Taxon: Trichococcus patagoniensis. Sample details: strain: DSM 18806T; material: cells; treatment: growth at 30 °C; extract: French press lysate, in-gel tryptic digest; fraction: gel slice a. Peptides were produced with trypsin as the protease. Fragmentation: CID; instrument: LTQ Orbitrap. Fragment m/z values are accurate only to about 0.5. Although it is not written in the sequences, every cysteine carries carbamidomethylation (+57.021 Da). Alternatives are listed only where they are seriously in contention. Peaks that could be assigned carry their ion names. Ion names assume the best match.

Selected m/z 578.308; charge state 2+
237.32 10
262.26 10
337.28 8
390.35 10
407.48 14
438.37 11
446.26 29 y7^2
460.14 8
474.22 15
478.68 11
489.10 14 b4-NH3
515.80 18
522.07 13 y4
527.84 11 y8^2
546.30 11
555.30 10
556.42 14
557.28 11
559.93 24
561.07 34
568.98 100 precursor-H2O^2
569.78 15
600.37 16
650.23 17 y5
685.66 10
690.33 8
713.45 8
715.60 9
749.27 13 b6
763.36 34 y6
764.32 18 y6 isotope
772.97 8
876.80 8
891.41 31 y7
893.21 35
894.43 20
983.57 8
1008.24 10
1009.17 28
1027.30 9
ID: TYKIKDMEK
Confidence in the match: confident
Chemical formula: C51H86N12O16S | Intensity explained: 40% | Bonds covered: 6 of 8 | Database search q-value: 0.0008 | Protein: Aldehyde-alcohol dehydrogenase (C8U37_1337, A0A2T5I843) | Organism: Trichococcus patagoniensis